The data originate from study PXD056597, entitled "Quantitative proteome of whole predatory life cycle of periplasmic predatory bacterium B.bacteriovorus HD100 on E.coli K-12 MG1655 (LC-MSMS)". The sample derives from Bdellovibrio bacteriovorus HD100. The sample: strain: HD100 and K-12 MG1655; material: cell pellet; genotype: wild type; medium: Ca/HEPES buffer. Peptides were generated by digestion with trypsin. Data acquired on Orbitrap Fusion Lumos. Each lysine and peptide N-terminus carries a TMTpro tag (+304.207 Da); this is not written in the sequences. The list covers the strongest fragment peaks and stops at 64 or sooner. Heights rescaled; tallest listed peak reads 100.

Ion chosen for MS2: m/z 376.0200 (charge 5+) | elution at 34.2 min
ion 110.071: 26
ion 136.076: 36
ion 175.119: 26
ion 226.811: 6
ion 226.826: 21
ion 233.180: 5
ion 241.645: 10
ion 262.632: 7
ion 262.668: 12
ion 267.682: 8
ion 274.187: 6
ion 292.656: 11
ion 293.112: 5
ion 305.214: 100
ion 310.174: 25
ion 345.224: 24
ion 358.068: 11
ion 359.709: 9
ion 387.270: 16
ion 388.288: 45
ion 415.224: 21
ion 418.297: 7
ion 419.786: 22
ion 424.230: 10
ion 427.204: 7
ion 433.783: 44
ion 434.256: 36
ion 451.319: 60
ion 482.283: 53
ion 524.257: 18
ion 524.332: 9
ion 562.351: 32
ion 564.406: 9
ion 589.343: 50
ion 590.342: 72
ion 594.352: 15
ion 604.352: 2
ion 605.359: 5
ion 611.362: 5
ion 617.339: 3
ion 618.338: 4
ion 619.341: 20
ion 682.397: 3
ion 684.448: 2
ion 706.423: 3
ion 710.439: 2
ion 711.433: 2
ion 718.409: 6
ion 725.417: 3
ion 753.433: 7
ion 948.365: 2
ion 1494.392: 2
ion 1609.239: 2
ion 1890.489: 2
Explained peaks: 175.119 (y1 +R), 345.224 (y3 +GI), 482.283 (y4 +H), 241.645 (y4^2), 619.341 (y5 +H), 310.174 (y5^2), 718.409 (y6 +V), 359.709 (y6^2), 424.230 (y7^2 +E), 434.256 (b1 +E), 433.783 (b2^2 +K), 415.224 (y7-18^2), 725.417 (int(KYE)), 110.071 (imm H), 136.076 (imm Y), 305.214 (cleaved tag)
Peptide call: EKYEVHHGIR
Posterior probability: 0.99
Precursor mass error: +1.3 ppm
Matched intensity: 47%
Backbone bonds with an ion: 8 of 9
From protein: Chaperone protein ClpB (clpB, Q6MIV0)
Position in protein: 351-360
Organism: Bdellovibrio bacteriovorus
Measured neutral mass: 1875.064 Da
Probably mixed in: AAASHLVR, charge 3, m/z 376.90; its peaks: 274.187 (y2), 387.270 (y3), 524.332 (y4), 605.359 (b4), 611.362 (y5), 682.397 (y6), 753.433 (y7)